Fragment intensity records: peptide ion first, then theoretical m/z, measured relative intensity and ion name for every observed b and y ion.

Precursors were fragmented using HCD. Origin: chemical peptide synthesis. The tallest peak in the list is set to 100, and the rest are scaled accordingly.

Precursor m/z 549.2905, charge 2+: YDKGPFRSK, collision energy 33
{147.113, 7} = y1+
{279.098, 7} = b2+
{317.687, 3} = y5++
{346.198, 7} = y6++
{390.246, 5} = y3+
{407.193, 2} = b3+
{410.245, 47} = y7++
{464.214, 7} = b4+
{467.759, 28} = y8++
{476.238, 3} = b8++
{634.367, 29} = y5+
{691.389, 100} = y6+
{819.484, 20} = y7+
{934.510, 9} = y8+

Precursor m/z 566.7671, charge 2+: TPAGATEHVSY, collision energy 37
{182.081, 50} = y1+
{199.108, 100} = b2+
{269.113, 59} = y2+
{270.145, 36} = b3+
{327.166, 12} = b4+
{383.180, 69} = b8++
{398.203, 21} = b5+
{432.198, 2} = y8++
{432.714, 4} = b9++
{467.717, 1} = y9++
{476.230, 3} = b10++
{499.251, 16} = b6+
{505.241, 47} = y4+
{516.243, 21} = y10++
{628.294, 63} = b7+
{634.283, 9} = y5+
{735.331, 24} = y6+
{765.353, 33} = b8+
{806.368, 6} = y7+
{863.389, 38} = y8+
{934.427, 46} = y9+
{1031.479, 6} = y10+

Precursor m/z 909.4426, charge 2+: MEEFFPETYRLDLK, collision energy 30
{147.113, 8} = y1+
{260.197, 20} = y2+
{261.090, 34} = b2+
{390.133, 48} = b3+
{488.308, 1} = y4+
{537.201, 23} = b4+
{567.811, 12} = y9++
{641.346, 7} = y10++
{644.409, 3} = y5+
{684.270, 3} = b5+
{714.880, 4} = y11++
{779.401, 5} = y12++
{807.472, 4} = y6+
{843.922, 2} = y13++
{908.520, 7} = y7+
{1037.563, 5} = y8+
{1134.615, 100} = y9+
{1281.684, 22} = y10+
{1428.752, 6} = y11+
{1557.795, 4} = y12+
{1558.688, 13} = b12+
{1671.772, 2} = b13+

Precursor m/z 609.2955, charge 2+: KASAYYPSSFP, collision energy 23
{116.071, 100} = y1+
{263.139, 16} = y2+
{391.198, 3} = b7++
{434.714, 1} = b8++
{478.230, 1} = b9++
{521.272, 7} = b5+
{534.256, 12} = y5+
{551.764, 4} = b10++
{684.335, 18} = b6+
{697.319, 5} = y6+
{868.420, 5} = b8+
{955.452, 28} = b9+
{1102.520, 65} = b10+

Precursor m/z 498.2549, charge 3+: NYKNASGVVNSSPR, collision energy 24
{175.119, 1} = y1+
{272.172, 4} = y2+
{278.114, 2} = b2+
{280.643, 4} = y5++
{330.177, 15} = y6++
{359.204, 12} = y3+
{368.175, 5} = b7++
{417.709, 16} = b8++
{446.236, 32} = y4+
{467.243, 4} = b9++
{524.265, 2} = b10++
{560.279, 100} = y5+
{567.781, 3} = b11++
{591.289, 4} = b5+
{608.326, 8} = y12++
{659.347, 50} = y6+
{678.321, 4} = b6+
{735.342, 44} = b7+
{758.416, 1} = y7+
{815.437, 5} = y8+
{834.410, 56} = b8+
{933.479, 5} = b9+

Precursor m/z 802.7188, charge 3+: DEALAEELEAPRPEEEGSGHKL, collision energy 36
{245.077, 100} = b2+
{260.197, 18} = y2+
{316.114, 82} = b3+
{397.256, 5} = y3+
{429.198, 9} = b4+
{500.235, 3} = b5+
{598.331, 3} = y6+
{629.278, 2} = b6+
{668.336, 7} = y12++
{703.855, 12} = y13++
{727.373, 1} = y7+
{768.376, 9} = y14++
{824.918, 9} = y15++
{856.416, 1} = y8+
{889.439, 9} = y16++
{933.424, 1} = b17++
{953.961, 12} = y17++
{989.479, 22} = y18++
{1046.021, 5} = y19++
{1081.540, 3} = y20++
{1082.511, 4} = y10+
{1335.665, 2} = y12+

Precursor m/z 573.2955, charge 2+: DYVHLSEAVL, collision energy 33
{132.102, 95} = y1+
{231.170, 21} = y2+
{279.098, 4} = b2+
{378.166, 1} = b3+
{422.695, 5} = b7++
{458.214, 8} = b8++
{515.225, 44} = b4+
{628.309, 49} = b5+
{631.366, 3} = y6+
{715.341, 20} = b6+
{844.384, 45} = b7+
{915.421, 100} = b8+
{1014.489, 15} = b9+

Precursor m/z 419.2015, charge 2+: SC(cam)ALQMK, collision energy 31
{147.113, 25} = y1+
{248.070, 28} = b2+
{278.153, 39} = y2+
{319.107, 12} = b3+
{375.685, 12} = y6++
{406.212, 16} = y3+
{432.191, 2} = b4+
{519.296, 38} = y4+
{590.333, 100} = y5+
{750.364, 9} = y6+

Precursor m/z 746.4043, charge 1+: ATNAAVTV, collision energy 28
{287.135, 31} = b3+
{358.172, 60} = b4+
{429.209, 100} = b5+
{528.278, 70} = b6+
{629.325, 32} = b7+